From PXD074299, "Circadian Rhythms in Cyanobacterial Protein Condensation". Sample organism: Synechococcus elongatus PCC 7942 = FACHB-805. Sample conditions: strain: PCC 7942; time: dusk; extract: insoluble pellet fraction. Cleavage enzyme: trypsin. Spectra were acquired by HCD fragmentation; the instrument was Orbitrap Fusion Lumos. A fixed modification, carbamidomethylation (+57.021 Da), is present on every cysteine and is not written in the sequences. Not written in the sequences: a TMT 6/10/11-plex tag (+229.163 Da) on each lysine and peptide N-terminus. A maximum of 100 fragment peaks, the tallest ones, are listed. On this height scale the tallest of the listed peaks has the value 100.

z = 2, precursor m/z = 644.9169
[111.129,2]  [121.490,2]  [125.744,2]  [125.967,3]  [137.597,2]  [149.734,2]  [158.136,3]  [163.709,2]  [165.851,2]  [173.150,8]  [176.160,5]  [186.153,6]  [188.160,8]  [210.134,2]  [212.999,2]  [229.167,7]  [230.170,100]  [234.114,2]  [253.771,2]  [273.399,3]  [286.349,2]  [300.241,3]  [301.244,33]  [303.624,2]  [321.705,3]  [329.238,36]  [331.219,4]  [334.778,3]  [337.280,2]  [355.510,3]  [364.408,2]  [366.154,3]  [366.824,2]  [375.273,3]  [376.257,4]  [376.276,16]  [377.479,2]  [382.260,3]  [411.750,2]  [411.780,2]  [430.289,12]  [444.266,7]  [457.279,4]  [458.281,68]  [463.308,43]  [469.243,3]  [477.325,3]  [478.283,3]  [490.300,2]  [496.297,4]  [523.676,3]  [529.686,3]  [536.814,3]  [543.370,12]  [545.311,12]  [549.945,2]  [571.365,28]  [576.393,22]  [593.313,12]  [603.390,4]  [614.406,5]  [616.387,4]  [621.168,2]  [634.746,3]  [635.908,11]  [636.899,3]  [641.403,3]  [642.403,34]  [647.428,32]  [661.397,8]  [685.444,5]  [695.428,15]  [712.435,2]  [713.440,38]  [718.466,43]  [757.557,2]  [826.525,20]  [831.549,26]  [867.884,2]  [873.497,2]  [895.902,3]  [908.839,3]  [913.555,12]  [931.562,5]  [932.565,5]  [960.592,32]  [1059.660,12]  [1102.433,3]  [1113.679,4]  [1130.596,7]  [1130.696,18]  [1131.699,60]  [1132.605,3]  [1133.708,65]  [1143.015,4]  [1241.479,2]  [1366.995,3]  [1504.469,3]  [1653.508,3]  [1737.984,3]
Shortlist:
- VEIAAISK (high)
Elemental formula: C53[13C]8H107N11[15N]2O16; Bonds covered: 7 of 7; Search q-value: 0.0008
Peaks accounted for:
cleaved tag	230.170
a1	301.244
b1	329.238
y1	376.276
a2	430.289
b2	458.281
y2	463.308
a3	543.370
b3	571.365
y3	576.393
a4	614.406
precursor-H2O(2+)	635.908
b4	642.403
y4	647.428
a5	685.444
b5-H2O	695.428
b5	713.440
y5	718.466
b6	826.525
y6	831.549
b7	913.555
y7	960.592